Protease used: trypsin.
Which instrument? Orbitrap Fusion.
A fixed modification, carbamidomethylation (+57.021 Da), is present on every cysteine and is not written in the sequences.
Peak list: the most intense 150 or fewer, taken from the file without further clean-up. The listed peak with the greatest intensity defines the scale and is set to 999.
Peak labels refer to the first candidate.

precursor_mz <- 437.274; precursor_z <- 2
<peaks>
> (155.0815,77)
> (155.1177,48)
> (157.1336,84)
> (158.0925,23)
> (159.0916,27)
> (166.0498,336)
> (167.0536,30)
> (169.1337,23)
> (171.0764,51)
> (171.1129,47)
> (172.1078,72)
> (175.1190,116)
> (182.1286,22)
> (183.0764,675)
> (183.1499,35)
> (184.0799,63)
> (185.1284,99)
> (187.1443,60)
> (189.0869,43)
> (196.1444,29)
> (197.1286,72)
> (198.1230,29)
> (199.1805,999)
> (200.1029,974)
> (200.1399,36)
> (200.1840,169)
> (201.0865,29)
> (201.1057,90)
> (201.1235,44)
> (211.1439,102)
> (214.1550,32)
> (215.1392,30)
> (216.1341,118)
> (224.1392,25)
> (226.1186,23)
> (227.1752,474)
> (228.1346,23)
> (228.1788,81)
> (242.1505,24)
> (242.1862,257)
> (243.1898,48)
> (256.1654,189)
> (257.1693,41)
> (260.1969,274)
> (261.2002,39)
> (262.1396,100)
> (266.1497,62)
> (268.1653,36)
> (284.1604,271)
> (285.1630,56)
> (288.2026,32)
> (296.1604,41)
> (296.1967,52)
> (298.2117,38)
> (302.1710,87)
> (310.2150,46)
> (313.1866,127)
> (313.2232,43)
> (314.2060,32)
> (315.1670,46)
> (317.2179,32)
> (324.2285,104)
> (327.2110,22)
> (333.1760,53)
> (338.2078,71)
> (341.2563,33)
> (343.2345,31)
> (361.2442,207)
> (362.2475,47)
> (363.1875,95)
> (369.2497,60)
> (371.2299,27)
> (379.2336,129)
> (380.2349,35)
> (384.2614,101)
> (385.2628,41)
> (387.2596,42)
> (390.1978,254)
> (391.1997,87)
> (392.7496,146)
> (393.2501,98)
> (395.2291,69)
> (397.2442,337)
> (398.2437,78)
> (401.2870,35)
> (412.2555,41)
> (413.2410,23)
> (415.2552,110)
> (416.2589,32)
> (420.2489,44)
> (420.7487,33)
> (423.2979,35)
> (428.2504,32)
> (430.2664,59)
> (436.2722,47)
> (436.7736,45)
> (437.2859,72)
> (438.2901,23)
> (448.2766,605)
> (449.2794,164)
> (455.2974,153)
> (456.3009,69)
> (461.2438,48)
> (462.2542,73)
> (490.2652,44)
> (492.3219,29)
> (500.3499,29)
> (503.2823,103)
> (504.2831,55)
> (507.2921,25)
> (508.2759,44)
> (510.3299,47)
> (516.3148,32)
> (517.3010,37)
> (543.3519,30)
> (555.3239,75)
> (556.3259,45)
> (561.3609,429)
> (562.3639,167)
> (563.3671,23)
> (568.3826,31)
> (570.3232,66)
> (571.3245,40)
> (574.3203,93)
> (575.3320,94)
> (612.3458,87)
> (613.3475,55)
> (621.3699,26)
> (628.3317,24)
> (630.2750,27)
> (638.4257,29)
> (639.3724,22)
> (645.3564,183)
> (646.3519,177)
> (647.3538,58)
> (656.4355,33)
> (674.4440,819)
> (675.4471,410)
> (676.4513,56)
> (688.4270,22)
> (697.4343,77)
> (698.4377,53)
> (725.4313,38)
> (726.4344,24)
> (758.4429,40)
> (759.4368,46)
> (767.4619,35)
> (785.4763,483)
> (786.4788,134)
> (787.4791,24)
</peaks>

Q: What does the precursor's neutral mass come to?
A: 872.533 Da [(m/z − 1.00728) × 2].

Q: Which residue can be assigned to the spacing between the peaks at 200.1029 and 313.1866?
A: The gap amounts to 113.0837; the matching residue is leucine or isoleucine (L/I) at residue mass 113.0841.

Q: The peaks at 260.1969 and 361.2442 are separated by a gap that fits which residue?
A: Observed 101.0473, residue mass 101.0477, matched to threonine (T).

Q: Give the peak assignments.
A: 260.1969 (y2), 361.2442 (y3), 448.2766 (y4), 561.3609 (y5), 674.4440 (y6), 200.1029 (b2), 313.1866 (b3), 242.1862 (y2-H2O), 343.2345 (y3-H2O), 430.2664 (y4-H2O), 543.3519 (y5-H2O), 656.4355 (y6-H2O), 785.4763 (y7-NH3), 392.7496 (y7-H2O++), 183.0764 (b2-NH3), 296.1604 (b3-NH3), 172.1078 (a2), 284.1604 (internal IST-H2O), 296.1967 (internal LIS-H2O), 302.1710 (internal IST), 314.2060 (internal LIS), 415.2552 (internal LIST), 184.0799 (b2-NH3 M+1), 243.1898 (y2-H2O M+1), 261.2002 (y2 M+1), 285.1630 (internal IST-H2O M+1), 362.2475 (y3 M+1), 393.2501 (y7-H2O++ M+1), 416.2589 (internal LIST M+1), 449.2794 (y4 M+1), 562.3639 (y5 M+1), 563.3671 (y5 M+2), 675.4471 (y6 M+1), 676.4513 (y6 M+2), 786.4788 (y7-NH3 M+1), 787.4791 (y7-NH3 M+2)

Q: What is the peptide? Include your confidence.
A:
1) AQLISTIK	99%
Likely interfering peptide: ILAALKADG (2+), giving 227.1752 (b2), 298.2117 (b3), 369.2497 (b4), 390.1978 (y4), 503.2823 (y5), 574.3203 (y6), 645.3564 (y7), 758.4429 (y8)